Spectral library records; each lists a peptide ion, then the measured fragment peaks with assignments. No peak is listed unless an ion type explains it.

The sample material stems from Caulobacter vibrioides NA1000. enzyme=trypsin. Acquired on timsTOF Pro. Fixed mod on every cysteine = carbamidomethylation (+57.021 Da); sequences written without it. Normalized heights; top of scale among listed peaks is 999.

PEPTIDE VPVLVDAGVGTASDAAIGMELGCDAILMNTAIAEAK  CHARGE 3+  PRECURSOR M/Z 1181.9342
347.102   150 internal CDA / 347.189   423 y3 / 409.281   210 b4
418.229   999 y4 / 431.194   297 internal IGME / 508.349   345 b5
531.311   530 y5 / 602.348   383 y6 / 623.374   194 b6
694.414   264 b7 / 703.396   239 y7 / 751.443   142 b8
760.876   100 y14++ / 817.442   808 y8 / 850.503   475 b9
948.481   871 y9 / 1008.571   242 b11 / 1044.550   92 y10-NH3
1061.564   941 y10 / 1079.608   200 b12 / 1174.656   274 y11
1245.693   94 y12 / 1352.711   664 b15 / 1423.744   747 b16
1536.821   641 b17 / 1577.784   140 y15 / 1593.849   841 b18
1690.845   218 y16 / 1724.890   663 b19 / 1853.931   396 b20
2184.072   132 b23 / 2352.147   279 b25-H2O / 2370.124   417 b25
2483.199   725 b26 / 2596.297   160 b27
Confidence in the match: secure, 98%

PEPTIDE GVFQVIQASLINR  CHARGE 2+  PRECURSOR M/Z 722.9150
248.141   43 internal FQ-CO / 276.134   279 internal FQ / 289.161   70 y2
304.166   105 b3 / 402.246   117 y3 / 415.194   109 b4-NH3
432.224   204 b4 / 503.296   148 a5 / 531.297   195 b5
562.325   96 y10-H2O++ / 602.360   303 y5 / 644.368   237 b6
673.401   614 y6 / 772.434   62 b7 / 784.431   113 y7-NH3
801.457   756 y7 / 914.542   999 y8 / 1013.614   593 y9
Confidence in the match: secure, 99%

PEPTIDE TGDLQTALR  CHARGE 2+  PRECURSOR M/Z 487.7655
256.089   57 b3-H2O / 271.175   45 y2-NH3 / 274.102   548 b3
286.173   19 internal TAL / 288.202   66 y2 / 342.212   27 y3-NH3
342.705   21 y6-NH3++ / 351.215   21 y6++ / 359.239   144 y3
369.176   25 b4-H2O / 387.185   52 b4 / 442.281   27 y4-H2O
443.262   104 y4-NH3 / 460.288   912 y4 / 497.237   39 b5-H2O
515.250   37 b5 / 570.337   140 y5-H2O / 571.320   253 y5-NH3
588.345   999 y5 / 684.404   71 y6-NH3 / 701.431   607 y6
798.448   125 y7-H2O / 816.455   396 y7 / 855.470   31 y8-H2O
856.458   42 y8-NH3 / 873.480   400 y8 / 974.523   90 precursor
Confidence in the match: secure, 99%

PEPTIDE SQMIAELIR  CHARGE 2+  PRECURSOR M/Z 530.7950
347.138   183 b3 / 401.285   182 y3 / 487.280   98 y8++
601.367   999 y5 / 714.450   569 y6 / 845.491   757 y7
Confidence in the match: secure, 99%